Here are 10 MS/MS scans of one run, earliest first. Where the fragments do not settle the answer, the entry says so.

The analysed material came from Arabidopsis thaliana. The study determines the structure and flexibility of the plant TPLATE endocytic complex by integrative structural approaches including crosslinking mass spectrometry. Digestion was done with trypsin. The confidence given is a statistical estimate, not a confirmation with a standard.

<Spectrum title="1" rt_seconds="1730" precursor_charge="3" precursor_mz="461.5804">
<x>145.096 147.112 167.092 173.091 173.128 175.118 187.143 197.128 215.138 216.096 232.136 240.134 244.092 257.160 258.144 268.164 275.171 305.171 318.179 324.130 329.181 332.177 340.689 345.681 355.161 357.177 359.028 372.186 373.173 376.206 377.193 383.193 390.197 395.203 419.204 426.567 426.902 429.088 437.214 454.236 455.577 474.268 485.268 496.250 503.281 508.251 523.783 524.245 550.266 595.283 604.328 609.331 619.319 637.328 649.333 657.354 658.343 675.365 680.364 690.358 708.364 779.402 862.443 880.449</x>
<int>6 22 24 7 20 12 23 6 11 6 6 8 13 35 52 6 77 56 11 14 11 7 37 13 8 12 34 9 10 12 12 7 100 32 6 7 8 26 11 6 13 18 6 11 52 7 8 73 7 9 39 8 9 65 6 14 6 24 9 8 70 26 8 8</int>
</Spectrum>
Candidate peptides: {"SIH(+57.02)ELAATLDQK": "70%", "(+57.02)-SIHELAATLDQK": "5%"}
Peaks accounted for (first sequence): int. AT-CO at 145.096, y1 at 147.112, int. AT at 173.091, a2 at 173.128, int. TL-CO at 187.143, int. TL-H2O at 197.128, int. TL at 215.138, int. DQ-CO at 216.096, int. DQ at 244.092, y2-H2O at 257.160, y2-NH3 at 258.144, y2 at 275.171, int. H(+57.02)E at 324.130, y6-H2O++ at 329.181, b6-H2O++ at 345.681, int. LDQ at 357.177, y3-H2O at 372.186, y3-NH3 at 373.173, b3-H2O at 377.193, y3 at 390.197, b3 at 395.203, int. IH(+57.02)E-H2O at 419.204, int. IH(+57.02)E at 437.214, p-H2O+++ at 455.577, y4-H2O at 485.268, a4 at 496.250, y4 at 503.281, int. H(+57.02)ELA at 508.251, b4 at 524.245, y5 at 604.328, a5 at 609.331, b5-H2O at 619.319, b5 at 637.328, y6-H2O at 657.354, y6-NH3 at 658.343, y6 at 675.365, b6-H2O at 690.358, b6 at 708.364, b7 at 779.402, b8-H2O at 862.443, b8 at 880.449

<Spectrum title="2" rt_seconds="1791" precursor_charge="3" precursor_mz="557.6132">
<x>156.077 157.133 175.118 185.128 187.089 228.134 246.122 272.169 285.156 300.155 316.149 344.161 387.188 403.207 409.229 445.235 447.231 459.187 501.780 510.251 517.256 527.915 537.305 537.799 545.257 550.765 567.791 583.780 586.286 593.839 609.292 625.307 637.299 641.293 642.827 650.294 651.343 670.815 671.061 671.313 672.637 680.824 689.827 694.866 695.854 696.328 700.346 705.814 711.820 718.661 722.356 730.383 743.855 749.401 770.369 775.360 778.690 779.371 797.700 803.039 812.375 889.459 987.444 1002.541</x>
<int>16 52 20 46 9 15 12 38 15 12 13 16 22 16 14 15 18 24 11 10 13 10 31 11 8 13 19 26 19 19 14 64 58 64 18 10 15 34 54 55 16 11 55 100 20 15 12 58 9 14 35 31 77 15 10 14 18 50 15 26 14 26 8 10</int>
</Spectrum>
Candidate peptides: {"LASDLALAS(+79.97)PDKHPR": "95%"}
Modifications: phosphorylation on S9 | Share of listed intensity explained: 43% | Cleavages seen: 10 of 14
Peaks accounted for: a2 at 157.133, y1 at 175.118, b2 at 185.128, y2 at 272.169, int. DLA at 300.155, int. SDL at 316.149, b4 at 387.188, y3 at 409.229, y8-H3PO4++ at 445.235, y9-H3PO4++ at 501.780, y10-H3PO4++ at 537.305, y9++ at 550.765, y10++ at 586.286, y11-H3PO4++ at 593.839, y11++ at 642.827, b13-H3PO4++ at 651.343, y13-H3PO4++ at 694.866, b13++ at 700.346, y14-H3PO4++ at 730.383, y13++ at 743.855, y6 at 749.401, y14-H2O++ at 770.369, y14++ at 779.371, y8-H3PO4 at 889.459, y8 at 987.444, y9-H3PO4 at 1002.541

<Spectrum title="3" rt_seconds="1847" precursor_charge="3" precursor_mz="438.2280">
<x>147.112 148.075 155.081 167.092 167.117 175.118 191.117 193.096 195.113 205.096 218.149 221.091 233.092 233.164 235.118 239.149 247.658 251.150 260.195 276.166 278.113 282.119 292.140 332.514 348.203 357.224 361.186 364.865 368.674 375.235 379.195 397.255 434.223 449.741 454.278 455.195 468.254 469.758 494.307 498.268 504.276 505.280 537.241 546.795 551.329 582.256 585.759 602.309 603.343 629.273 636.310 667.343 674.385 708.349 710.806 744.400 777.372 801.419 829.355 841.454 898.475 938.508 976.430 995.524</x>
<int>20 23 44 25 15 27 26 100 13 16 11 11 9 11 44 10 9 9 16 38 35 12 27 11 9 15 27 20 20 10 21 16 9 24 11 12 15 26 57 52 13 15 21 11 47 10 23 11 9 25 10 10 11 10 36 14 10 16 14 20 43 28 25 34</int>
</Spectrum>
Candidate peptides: {"YGPPPSYPH(+57.02)LK": "60%"}
Peaks accounted for: y1 at 147.112, a2 at 193.096, b2 at 221.091, y2 at 260.195, y4++ at 276.166, y8+++ at 332.514, y9+++ at 364.865, int. PPPS at 379.195, y7++ at 449.741, y3 at 454.278, y8++ at 498.268, y9++ at 546.795, y4 at 551.329, y6 at 801.419, y7 at 898.475, y8 at 995.524

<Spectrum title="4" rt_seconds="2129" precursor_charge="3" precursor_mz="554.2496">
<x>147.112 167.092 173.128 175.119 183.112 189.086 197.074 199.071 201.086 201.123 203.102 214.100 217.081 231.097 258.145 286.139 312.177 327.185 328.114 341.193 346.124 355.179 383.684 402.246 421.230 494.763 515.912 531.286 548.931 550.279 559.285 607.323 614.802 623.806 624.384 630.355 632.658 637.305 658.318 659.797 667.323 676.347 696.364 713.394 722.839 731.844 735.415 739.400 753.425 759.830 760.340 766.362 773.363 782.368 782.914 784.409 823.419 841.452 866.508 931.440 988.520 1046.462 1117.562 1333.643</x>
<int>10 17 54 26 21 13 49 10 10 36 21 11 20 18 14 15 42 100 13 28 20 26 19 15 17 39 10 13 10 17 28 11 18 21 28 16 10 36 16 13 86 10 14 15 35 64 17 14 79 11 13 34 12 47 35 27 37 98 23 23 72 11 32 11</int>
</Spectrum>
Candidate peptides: {"AAAEGNTDFFEVD(-18.01)HR": "25%", "AAAEGNTDFFE(-18.01)VDHR": "15%"}
Peaks accounted for (first sequence): y1 at 175.119, y2 at 312.177, y6-H2O++ at 383.684, y5 at 637.305, y11++ at 659.797, y13++ at 759.830, y6-H2O at 766.362, y7 at 931.440, y8 at 1046.462

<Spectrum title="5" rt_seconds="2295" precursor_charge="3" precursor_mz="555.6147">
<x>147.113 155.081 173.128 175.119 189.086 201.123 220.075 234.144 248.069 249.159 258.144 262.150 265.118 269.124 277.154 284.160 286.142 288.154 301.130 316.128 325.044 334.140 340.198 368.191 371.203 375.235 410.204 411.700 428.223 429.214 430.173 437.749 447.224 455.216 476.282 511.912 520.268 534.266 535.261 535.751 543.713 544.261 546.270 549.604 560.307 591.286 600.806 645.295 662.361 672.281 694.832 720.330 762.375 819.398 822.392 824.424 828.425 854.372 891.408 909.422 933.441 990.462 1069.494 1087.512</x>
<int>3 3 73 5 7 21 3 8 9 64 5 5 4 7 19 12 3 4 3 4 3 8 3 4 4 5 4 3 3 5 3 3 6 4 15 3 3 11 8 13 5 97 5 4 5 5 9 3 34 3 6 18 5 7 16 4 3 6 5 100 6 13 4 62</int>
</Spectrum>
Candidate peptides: {"LYTSIPGNVE(+57.02)YHSK": "35%", "LYTSIPGNVEYH(+57.02)SK": "35%"}
Peaks accounted for (first sequence): y1 at 147.113, int. PG at 155.081, int. SI-CO at 173.128, int. TS at 189.086, int. SI at 201.123, y2 at 234.144, a2 at 249.159, int. VE(+57.02)-CO at 258.144, int. YT at 265.118, int. PGN at 269.124, b2 at 277.154, int. VE(+57.02) at 286.142, int. YH at 301.130, int. PGNV at 368.191, y3 at 371.203, y6++ at 410.204, b4-H2O at 447.224, y4 at 534.266, y9-H2O++ at 535.261, y9-NH3++ at 535.751, y9++ at 544.261, b5-H2O at 560.307, y10++ at 600.806, y5 at 720.330, y6 at 819.398, b8-H2O at 828.425, y7 at 933.441, y8 at 990.462, y9 at 1087.512

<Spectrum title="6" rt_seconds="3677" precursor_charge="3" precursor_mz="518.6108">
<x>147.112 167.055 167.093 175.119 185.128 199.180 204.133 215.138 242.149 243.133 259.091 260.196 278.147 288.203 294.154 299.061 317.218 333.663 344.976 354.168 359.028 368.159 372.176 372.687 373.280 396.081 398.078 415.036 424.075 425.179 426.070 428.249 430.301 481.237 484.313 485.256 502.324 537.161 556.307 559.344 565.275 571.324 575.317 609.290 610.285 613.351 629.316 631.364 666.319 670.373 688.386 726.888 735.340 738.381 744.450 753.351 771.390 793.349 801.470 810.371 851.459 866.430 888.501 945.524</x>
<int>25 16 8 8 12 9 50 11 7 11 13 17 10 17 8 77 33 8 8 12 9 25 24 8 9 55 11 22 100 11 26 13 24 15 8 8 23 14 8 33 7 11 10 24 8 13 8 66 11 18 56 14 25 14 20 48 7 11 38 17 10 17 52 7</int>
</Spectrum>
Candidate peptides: {"TEH(+57.02)IQSGLEELIK": "45%", "TE(+57.02)HIQSGLEELIK": "10%", "(+57.02)-TEHIQSGLEELIK": "10%"}
Peaks accounted for (first sequence): y1 at 147.112, y2 at 260.196, b5++ at 333.663, int. LEE-H2O at 354.168, int. LEE at 372.176, y3 at 373.280, b3 at 425.179, y4-H2O at 484.313, int. LEEL at 485.256, y4 at 502.324, int. EH(+57.02)IQ at 565.275, y5-H2O at 613.351, y5 at 631.364, b5 at 666.319, y12++ at 726.888, b6-H2O at 735.340, y6 at 744.450, b6 at 753.351, b7-NH3 at 793.349, y7 at 801.470, b7 at 810.371, y8 at 888.501

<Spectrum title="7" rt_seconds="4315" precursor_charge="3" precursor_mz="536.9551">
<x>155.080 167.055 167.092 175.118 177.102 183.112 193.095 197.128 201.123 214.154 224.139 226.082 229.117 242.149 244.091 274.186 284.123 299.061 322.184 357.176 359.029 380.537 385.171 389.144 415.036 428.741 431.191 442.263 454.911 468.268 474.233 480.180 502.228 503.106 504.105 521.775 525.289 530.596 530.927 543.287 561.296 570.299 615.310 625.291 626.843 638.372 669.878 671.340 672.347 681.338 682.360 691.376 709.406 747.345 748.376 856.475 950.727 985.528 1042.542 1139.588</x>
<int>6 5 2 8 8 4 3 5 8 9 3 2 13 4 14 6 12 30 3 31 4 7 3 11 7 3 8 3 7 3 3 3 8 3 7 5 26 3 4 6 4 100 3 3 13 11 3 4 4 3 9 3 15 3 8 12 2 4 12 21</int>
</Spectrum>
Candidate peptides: {"LDQLPGEFAIGH(+57.02)VR": "90%"}
Modifications: carbamidomethylation on H12 | Share of listed intensity explained: 70% | Cleavages seen: 13 of 13 | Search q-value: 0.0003
Peaks accounted for: int. PG at 155.080, y1 at 175.118, a2 at 201.123, int. QL-CO at 214.154, b2 at 229.117, int. QL at 242.149, int. DQ at 244.091, y2 at 274.186, int. PGE at 284.123, b3 at 357.176, y7++ at 428.741, int. PGEF at 431.191, y3 at 468.268, int. PGEFA at 502.228, y9++ at 521.775, y4 at 525.289, y10-H2O++ at 561.296, y10++ at 570.299, int. PGEFAI at 615.310, y11++ at 626.843, y5 at 638.372, y12-NH3++ at 682.360, y6 at 709.406, y13++ at 748.376, y7 at 856.475, y8 at 985.528, y9 at 1042.542, y10 at 1139.588

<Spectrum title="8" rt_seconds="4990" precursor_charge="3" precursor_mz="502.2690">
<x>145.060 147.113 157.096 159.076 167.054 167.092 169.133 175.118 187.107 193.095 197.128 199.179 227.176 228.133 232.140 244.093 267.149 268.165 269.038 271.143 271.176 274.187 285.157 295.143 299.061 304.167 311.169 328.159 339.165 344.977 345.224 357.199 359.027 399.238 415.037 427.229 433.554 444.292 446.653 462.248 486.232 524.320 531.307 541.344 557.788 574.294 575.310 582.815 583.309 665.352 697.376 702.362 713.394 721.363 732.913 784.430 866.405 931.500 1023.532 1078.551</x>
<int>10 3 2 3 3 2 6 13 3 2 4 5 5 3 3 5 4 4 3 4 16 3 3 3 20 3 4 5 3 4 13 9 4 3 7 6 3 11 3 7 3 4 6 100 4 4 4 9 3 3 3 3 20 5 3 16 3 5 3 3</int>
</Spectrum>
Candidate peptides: {"AAQGVFFAD(+57.02)PVAVR": "90%"}
Modifications: carbamidomethylation on D9 | Share of listed intensity explained: 64% | Cleavages seen: 11 of 13 | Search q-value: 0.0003
Peaks accounted for: int. GV at 157.096, int. PV-CO at 169.133, y1 at 175.118, int. PV at 197.128, int. AD(+57.02) at 244.093, int. FF-CO at 267.149, int. PVA at 268.165, b3 at 271.143, y5++ at 271.176, y2 at 274.187, int. QGV at 285.157, int. FF at 295.143, int. GVF at 304.167, b4 at 328.159, y3 at 345.224, y6++ at 357.199, a5 at 399.238, b5 at 427.229, y4 at 444.292, y5-NH3 at 524.320, y5 at 541.344, b6 at 574.294, y6 at 713.394, b7 at 721.363, y7 at 784.430, y8 at 931.500

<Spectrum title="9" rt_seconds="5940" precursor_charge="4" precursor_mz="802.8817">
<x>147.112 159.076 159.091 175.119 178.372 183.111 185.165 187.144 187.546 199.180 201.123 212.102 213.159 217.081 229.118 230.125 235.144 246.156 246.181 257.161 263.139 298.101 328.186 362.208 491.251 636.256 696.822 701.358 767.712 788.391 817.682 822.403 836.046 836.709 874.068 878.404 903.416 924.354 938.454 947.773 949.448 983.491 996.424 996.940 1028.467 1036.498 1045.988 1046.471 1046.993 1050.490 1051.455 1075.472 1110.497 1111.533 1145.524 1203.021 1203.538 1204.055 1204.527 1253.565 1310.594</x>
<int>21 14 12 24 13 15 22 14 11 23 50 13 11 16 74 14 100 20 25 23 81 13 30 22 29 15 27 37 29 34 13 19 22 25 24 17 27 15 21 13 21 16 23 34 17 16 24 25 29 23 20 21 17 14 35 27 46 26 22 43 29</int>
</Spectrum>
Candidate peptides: {"YVVEVLTDAQVYSEHASK(+114.03)PNIDC(+57.02)DDVK": "35%"}
Peaks accounted for: y1 at 147.112, a2 at 235.144, y2 at 246.181, b2 at 263.139, int. VVE at 328.186, b3 at 362.208, b4 at 491.251, y5 at 636.256, y21+++ at 836.046, y16++ at 996.424, y17++ at 1045.988, y9 at 1075.472, y19++ at 1145.524, y20++ at 1203.021, y21++ at 1253.565

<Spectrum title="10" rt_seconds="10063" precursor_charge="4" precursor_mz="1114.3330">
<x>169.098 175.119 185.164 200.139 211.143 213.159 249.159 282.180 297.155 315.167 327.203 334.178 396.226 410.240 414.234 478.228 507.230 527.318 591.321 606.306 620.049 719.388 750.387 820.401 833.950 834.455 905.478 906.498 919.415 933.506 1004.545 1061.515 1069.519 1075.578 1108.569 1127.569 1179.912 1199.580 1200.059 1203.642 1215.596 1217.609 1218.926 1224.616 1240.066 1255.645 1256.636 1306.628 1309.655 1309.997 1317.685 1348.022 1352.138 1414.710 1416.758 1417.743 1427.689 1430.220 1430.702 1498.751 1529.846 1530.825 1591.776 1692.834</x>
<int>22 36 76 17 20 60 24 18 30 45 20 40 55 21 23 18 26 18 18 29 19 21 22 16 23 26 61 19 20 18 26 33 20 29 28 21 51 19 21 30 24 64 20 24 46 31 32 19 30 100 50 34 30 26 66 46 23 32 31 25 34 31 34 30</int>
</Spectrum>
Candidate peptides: {"LVNSIYILGVTVADHDNSINVFEC(+57.02)IHIVNQAVSVIVTAC(+57.02)R at M+1": "65%", "LVNSIYILGVTVADHDNSIN(+0.98)VFEC(+57.02)IHIVNQAVSVIVTAC(+57.02)R": "15%", "LVNSIYILGVTVADHDN(+0.98)SINVFEC(+57.02)IHIVNQAVSVIVTAC(+57.02)R": "10%"}
Protein: (thale cress) hypothetical protein (AXX17_At5g56720, A0A178UDG0) | Location: 109-148 | Organism: Arabidopsis thaliana
Peaks accounted for (first sequence): y1 at 175.119, a2 at 185.164, b2 at 213.159, int. NSI-H2O at 297.155, int. NSI at 315.167, b3 at 327.203, b4-H2O at 396.226, b4 at 414.234, int. NSIY at 478.228, y4 at 507.230, b5 at 527.318, y5 at 606.306, y6 at 719.388, y15++ at 833.950, y15++ M+1 at 834.455, y8 at 905.478, y9 at 1004.545, y10 at 1075.578, y19++ at 1108.569, y32+++ at 1179.912, y11 at 1203.642, y33+++ at 1217.609, y35+++ at 1309.655, y35+++ M+1 at 1309.997, y12 at 1317.685, y13 at 1416.758, y14 at 1529.846